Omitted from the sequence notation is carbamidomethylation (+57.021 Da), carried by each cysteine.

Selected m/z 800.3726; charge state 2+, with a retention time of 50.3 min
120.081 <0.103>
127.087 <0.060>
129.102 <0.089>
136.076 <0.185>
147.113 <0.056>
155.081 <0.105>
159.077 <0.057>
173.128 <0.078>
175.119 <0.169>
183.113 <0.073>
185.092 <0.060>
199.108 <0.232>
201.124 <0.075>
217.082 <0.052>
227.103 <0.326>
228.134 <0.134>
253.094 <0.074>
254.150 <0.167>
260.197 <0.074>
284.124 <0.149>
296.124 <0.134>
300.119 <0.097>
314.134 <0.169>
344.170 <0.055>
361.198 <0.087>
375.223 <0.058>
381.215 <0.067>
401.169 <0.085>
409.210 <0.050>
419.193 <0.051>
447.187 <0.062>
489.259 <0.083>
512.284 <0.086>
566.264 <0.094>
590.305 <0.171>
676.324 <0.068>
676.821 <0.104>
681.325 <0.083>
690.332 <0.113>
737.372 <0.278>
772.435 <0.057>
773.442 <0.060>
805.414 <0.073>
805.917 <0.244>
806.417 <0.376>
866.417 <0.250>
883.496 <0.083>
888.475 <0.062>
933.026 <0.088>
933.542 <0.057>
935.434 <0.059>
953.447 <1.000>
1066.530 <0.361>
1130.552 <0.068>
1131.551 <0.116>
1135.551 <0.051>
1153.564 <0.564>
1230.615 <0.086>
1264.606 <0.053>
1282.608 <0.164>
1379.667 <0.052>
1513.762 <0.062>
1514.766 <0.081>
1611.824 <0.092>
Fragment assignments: 120.081 = imm F; 127.087 = internal GP-CO; 136.076 = imm Y; 155.081 = internal GP; 173.128 = internal SL-CO; 175.119 = y1+; 183.113 = internal SL-H2O; 199.108 = internal PE-CO; 201.124 = internal SL; 217.082 = internal ES; 227.103 = internal PE; 284.124 = internal GPE; 296.124 = internal PES-H2O; 314.134 = internal PES; 344.170 = y2-NH3+; 361.198 = y2+; 419.193 = a4+; 447.187 = b4+; 489.259 = y3+; 590.305 = y4+; 681.325 = y11-H2O++; 690.332 = y11++; 737.372 = y5+; 866.417 = y6+; 935.434 = y7-H2O+; 953.447 = y7+; 1066.530 = y8+; 1135.551 = y9-H2O+; 1153.564 = y9+; 1264.606 = y10-H2O+; 1282.608 = y10+; 1379.667 = y11+
Suggested sequence: YGPESLSEFTQWR, strong
Modifications: none; Formula: C73H102N18O23; Bond coverage: 11 of 12; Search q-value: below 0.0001; Protein match: Leucine-rich repeat and WD repeat-containing protein 1 (LRWD1, Q9UFC0); Residues: 179-191; Organism: Homo sapiens; Measured neutral mass: 1598.731 Da

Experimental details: Biological source: Homo sapiens. Conditions of this sample: strain: HEK293T; material: cells; treatment: paclitaxel (mitotic arrest); time: mitosis; medium: DMEM with 10% fetal bovine serum; extract: anti-FLAG immunoprecipitation, in-gel digest. Protease: trypsin. Peptides were fragmented with HCD and the spectra were recorded on Q Exactive HF.